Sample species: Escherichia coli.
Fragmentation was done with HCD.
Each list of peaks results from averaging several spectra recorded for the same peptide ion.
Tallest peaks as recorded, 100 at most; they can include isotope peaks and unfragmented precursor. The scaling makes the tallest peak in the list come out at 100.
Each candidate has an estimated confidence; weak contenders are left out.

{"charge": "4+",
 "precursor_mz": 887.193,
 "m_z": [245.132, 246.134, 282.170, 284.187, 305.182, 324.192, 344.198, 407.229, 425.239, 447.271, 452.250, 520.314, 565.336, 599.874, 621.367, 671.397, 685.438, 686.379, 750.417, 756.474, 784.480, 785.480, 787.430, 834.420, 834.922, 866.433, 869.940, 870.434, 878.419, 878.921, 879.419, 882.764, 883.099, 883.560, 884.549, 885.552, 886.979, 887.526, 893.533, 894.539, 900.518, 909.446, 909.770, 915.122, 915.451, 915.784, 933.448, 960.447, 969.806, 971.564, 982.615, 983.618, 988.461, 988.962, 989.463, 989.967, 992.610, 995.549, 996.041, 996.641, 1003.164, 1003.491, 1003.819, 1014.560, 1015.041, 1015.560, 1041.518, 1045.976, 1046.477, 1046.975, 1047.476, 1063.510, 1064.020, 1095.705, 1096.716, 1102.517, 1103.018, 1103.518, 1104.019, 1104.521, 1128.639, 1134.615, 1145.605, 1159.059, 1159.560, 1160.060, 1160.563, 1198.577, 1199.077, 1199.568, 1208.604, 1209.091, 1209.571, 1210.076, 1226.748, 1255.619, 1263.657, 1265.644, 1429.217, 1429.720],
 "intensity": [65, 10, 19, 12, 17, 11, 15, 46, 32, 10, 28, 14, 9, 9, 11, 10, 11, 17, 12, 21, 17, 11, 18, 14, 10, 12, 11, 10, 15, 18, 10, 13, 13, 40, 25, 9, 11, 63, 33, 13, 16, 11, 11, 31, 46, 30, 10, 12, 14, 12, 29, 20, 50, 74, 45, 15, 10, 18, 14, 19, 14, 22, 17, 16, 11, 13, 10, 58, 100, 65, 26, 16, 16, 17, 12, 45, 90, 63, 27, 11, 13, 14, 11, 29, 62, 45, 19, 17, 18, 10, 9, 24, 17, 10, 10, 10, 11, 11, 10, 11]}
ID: Q(pyro)IVTLTYPHIGN(deam)VGTNDADEESSQVHAQGLVIR (confidence 80%) or Q(pyro)IVTLTYPHIGNVGTN(deam)DADEESSQVHAQGLVIR (confidence 15%)
Species: Escherichia coli
Assignments, assuming the first: 324.192 b3; 407.229 b4-H2O; 425.239 b4; 447.271 y8++; 520.314 b5-H2O; 621.367 b6-H2O; 685.438 y6; 756.474 y7; 834.420 y15++; 834.922 y15++ isotope; 869.940 y16++; 870.434 y16++ isotope; 893.533 y8; 894.539 y8 isotope; 988.461 b19-H2O++; 988.962 b19-NH3++; 989.463 b19-NH3++ isotope; 989.967 b19-NH3++ 2nd isotope; 992.610 y9; 1063.510 y20++; 1064.020 y20++ isotope